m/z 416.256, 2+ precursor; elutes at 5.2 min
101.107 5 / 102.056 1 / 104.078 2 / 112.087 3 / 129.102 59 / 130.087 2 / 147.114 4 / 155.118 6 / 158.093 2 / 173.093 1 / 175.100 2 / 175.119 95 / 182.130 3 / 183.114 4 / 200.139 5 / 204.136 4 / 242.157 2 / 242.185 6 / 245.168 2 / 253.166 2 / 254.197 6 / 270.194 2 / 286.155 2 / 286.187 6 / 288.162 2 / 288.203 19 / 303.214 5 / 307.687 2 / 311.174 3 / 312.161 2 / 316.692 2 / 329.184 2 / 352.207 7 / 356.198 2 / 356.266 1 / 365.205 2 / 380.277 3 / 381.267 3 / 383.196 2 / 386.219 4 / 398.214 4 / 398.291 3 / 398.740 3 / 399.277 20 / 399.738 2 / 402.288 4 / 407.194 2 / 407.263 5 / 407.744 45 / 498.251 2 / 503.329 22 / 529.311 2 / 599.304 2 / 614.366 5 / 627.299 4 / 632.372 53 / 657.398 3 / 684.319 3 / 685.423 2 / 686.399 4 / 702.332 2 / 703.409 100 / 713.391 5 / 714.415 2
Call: KAETVKR
Match confidence: 99%
Modifications: none | Molecular formula: C35H66N12O11 | Cleavages seen: 6 of 6 | From protein: Small ribosomal subunit protein uS14 (rpsN, B2UP25) | Measured neutral mass: 830.497 Da | Residues whose order the peaks leave open: none
Matched peaks: {"703.409": "y6", "175.119": "y1", "632.372": "y5", "407.744": "parent-NH3^2+", "503.329": "y4", "352.207": "y6^2+", "286.187": "y2-NH3", "101.107": "a1", "200.139": "b2", "303.214": "y2", "614.366": "y5-H2O", "183.114": "b2-NH3", "402.288": "y3", "182.130": "b2-H2O", "657.398": "b6", "112.087": "Imm-R-NH3", "311.174": "b3-H2O", "307.687": "y5-H2O^2+", "316.692": "y5^2+", "158.093": "y1-NH3", "312.161": "b3-NH3", "329.184": "b3", "102.056": "Imm-E"}

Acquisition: The sample material stems from Akkermansia muciniphila ATCC BAA-835. Experimental condition: strain: MucT (ATCC BAA-835); material: cells; medium: basal medium; treatment: vehicle control; time: 12 h. Digested with trypsin. The instrument in this experiment was Orbitrap Exploris 480; ions were fragmented by HCD.